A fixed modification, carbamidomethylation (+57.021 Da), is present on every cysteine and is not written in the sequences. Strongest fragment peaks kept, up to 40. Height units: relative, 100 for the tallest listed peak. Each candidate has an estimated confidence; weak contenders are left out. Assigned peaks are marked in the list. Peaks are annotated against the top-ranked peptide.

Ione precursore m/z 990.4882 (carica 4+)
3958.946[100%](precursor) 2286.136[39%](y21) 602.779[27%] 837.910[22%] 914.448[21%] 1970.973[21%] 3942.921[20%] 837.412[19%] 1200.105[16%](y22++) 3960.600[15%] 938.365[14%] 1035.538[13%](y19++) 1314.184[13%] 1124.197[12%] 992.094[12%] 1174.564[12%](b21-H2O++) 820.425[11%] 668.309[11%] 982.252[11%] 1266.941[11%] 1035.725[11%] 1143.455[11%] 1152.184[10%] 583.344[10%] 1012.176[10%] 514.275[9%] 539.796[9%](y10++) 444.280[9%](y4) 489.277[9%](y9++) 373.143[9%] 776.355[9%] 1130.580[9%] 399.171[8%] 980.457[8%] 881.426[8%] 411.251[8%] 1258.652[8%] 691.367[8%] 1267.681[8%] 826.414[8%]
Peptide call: ADEGAQYDQLIEINLSELEPHVN[Deamidated]GPFTPDLAHPLSK, probability 50%
Observed mass: 3957.924 Da

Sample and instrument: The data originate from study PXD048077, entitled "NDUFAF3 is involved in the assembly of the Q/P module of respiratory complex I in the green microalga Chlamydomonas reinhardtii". Sampled organism(s): Chlamydomonas reinhardtii. The study asks how mitochondrial complex I, including the ferredoxin bridge and carbonic anhydrase domain, is assembled in Chlamydomonas reinhardtii, focusing on the assembly factor NDUFAF3. Mitochondria from a strain with C-terminally 3xFLAG-tagged NDUFAF3 were used for anti-FLAG immunoprecipitations, compared with wild-type mitochondria. Protein G immunoprecipitations with or without TYKY antibodies were also run, and interacting proteins were identified by mass spectrometry. Experimental condition: material: purified mitochondria; extract: immunoprecipitation eluate. Proteins were digested with trypsin. Analysis was carried out on Q Exactive.